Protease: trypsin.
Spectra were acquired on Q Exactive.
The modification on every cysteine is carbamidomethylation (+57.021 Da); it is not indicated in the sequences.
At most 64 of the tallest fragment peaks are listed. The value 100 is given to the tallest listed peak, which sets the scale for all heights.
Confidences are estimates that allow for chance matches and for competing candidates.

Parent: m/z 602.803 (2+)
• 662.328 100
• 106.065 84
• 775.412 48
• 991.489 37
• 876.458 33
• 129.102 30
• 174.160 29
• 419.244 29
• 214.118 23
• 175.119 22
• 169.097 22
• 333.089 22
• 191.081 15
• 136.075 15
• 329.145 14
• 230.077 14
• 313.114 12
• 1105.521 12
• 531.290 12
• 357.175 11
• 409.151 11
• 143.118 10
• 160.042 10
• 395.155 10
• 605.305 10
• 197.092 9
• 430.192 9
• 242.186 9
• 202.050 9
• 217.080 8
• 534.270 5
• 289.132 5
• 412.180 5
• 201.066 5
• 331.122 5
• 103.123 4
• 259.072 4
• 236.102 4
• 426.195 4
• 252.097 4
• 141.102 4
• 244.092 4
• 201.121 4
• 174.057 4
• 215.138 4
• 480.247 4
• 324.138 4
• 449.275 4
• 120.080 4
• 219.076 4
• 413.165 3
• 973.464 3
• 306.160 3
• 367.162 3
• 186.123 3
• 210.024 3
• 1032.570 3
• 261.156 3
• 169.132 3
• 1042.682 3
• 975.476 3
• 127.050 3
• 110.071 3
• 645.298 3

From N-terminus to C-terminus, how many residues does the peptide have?
A total of 11 residues.

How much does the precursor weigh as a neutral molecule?
The expression (m/z − 1.00728) × 2 evaluates to 1203.591 Da.

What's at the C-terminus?
Arginine, R.

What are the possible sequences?
VNDTLGADIMR (99%)

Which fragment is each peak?
- 175.119: y1
- 186.123: a2
- 197.092: b2-NH3
- 214.118: b2
- 215.138: internal TL
- 217.080: internal DT
- 230.077: internal ND
- 244.092: internal GAD
- 289.132: y2-NH3
- 306.160: y2
- 313.114: internal NDT-H2O
- 329.145: b3
- 331.122: internal NDT
- 357.175: internal LGAD
- 412.180: b4-H2O
- 413.165: b4-NH3
- 419.244: y3
- 430.192: b4
- 534.270: y4
- 605.305: y5
- 645.298: y6-NH3
- 662.328: y6
- 775.412: y7
- 876.458: y8
- 991.489: y9
- 1105.521: y10

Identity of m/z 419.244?
That's y3 at m/z 419.244, in other words the last 3 residues (IMR), charge 1+.

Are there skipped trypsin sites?
Count: 0.

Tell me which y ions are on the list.
y1, y2, y3, y4, y5, y6, y7, y8, y9 and y10.